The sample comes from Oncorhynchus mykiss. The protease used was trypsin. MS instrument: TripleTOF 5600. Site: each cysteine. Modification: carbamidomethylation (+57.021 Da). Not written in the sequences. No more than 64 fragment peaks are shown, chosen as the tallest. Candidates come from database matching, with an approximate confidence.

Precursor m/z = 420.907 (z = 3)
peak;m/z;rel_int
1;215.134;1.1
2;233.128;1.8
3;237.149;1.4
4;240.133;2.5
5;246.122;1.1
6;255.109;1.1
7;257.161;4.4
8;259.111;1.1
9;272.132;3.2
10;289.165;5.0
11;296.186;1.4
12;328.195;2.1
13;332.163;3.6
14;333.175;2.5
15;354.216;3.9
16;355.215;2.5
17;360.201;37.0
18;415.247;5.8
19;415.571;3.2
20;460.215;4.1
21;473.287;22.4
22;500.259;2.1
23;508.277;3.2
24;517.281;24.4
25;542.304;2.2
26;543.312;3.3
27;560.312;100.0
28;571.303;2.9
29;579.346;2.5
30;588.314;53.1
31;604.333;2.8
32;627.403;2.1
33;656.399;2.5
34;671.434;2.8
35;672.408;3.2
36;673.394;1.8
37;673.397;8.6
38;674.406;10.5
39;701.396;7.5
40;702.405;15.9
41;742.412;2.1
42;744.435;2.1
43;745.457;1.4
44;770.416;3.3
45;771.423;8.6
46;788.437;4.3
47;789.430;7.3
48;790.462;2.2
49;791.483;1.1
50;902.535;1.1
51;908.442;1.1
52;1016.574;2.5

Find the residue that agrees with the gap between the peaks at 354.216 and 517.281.
With a residue mass of 163.063, tyrosine (Y) matches the gap of 163.065.

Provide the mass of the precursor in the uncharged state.
It is 1259.699 Da, since (m/z − 1.00728) × 3 gives that value.

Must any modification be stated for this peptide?
None.

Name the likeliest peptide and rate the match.
  KGAPYALSLANR - secure

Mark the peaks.
237.149: y4^2; 240.133: b3-NH3; 257.161: b3; 272.132: y2-NH3; 289.165: y2; 328.195: y6-H2O^2; 332.163: internal APY; 354.216: b4; 360.201: y3; 473.287: y4; 500.259: b5-NH3; 517.281: b5; 542.304: y5-H2O; 560.312: y5; 588.314: b6; 673.397: y6; 701.396: b7; 744.435: y7; 770.416: b8-H2O; 788.437: b8

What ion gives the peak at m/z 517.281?
m/z 517.281 is due to b5, that is, the first 5 residues (KGAPY), charge 1+.